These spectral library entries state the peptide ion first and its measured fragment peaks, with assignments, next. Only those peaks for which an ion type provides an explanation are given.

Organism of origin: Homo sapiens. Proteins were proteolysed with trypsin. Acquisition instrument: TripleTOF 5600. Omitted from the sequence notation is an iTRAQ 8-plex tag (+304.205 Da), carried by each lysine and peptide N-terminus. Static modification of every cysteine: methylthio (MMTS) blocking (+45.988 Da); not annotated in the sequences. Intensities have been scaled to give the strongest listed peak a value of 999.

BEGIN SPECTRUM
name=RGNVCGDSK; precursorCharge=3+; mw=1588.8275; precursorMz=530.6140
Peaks
112.087=59 "imm R-17"
305.213=243 "intact tag"
316.693=96 "b_3^2"
440.725=76 "b_5^2"
451.319=246 "y_1"
461.315=68 "b_1"
501.308=91 "b_2-17"
538.350=250 "y_2"
615.355=337 "b_3-17"
632.377=131 "b_3"
703.453=281 "a_4"
710.391=102 "y_4"
714.423=129 "b_4-17"
731.439=78 "b_4"
1052.493=206 "b_7"
1139.535=57 "b_8"
1589.835=999 "prec"
END SPECTRUM
Estimated confidence: 99%

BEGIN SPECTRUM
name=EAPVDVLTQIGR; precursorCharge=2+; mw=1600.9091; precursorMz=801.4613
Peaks
158.091=29 "y_1-17"
175.118=48 "y_1"
232.142=38 "y_2"
434.258=252 "b_1"
505.291=198 "b_2"
687.401=43 "y_6"
816.430=62 "b_5"
901.527=44 "y_8"
1129.658=29 "b_8"
1168.673=157 "y_11"
1601.922=999 "prec"
END SPECTRUM
Estimated confidence: 99%

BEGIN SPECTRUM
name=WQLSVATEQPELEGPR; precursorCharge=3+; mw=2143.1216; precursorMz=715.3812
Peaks
102.056=90 "imm E"
227.100=64 "int(PE)"
272.162=52 "int(VAT)"
329.193=203 "y_3"
340.186=77 "int(PEL)"
399.205=39 "y_7^2"
454.231=48 "y_8-18^2"
458.235=52 "y_4"
463.297=48 "a_1"
491.285=207 "b_1"
619.354=210 "b_2"
797.411=999 "y_7"
801.447=332 "b_4-18"
819.469=130 "b_4"
900.533=77 "b_5-18"
908.449=116 "y_8-17"
1054.534=39 "y_9"
1073.580=44 "b_7-17"
1226.611=26 "y_11"
END SPECTRUM
Estimated confidence: 99%

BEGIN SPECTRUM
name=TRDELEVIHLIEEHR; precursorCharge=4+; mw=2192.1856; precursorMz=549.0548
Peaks
110.072=999 "imm H"
158.091=105 "y_1-17"
175.120=297 "y_1"
294.170=60 "y_2-18"
295.149=86 "y_2-17"
305.214=71 "intact tag"
312.180=214 "y_2"
441.225=105 "y_3"
570.254=214 "y_4"
630.863=177 "b_8^2"
683.346=303 "y_5"
796.426=306 "y_6"
919.516=53 "b_5"
933.477=53 "y_7"
1048.549=396 "b_6"
1147.623=251 "b_7"
1260.727=40 "b_8"
END SPECTRUM
Estimated confidence: 99%

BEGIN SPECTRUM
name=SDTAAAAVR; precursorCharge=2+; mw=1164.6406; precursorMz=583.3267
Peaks
175.121=91 "y_1"
257.164=28 "y_2-17"
305.211=19 "intact tag"
328.202=16 "y_3-17"
345.226=20 "y_3"
487.297=25 "y_5"
507.270=56 "b_2"
558.334=19 "y_6"
659.386=118 "y_7"
679.351=15 "b_4"
750.401=47 "b_5"
774.414=46 "y_8"
821.435=43 "b_6"
892.467=53 "b_7"
1165.644=999 "prec"
END SPECTRUM
Estimated confidence: 99%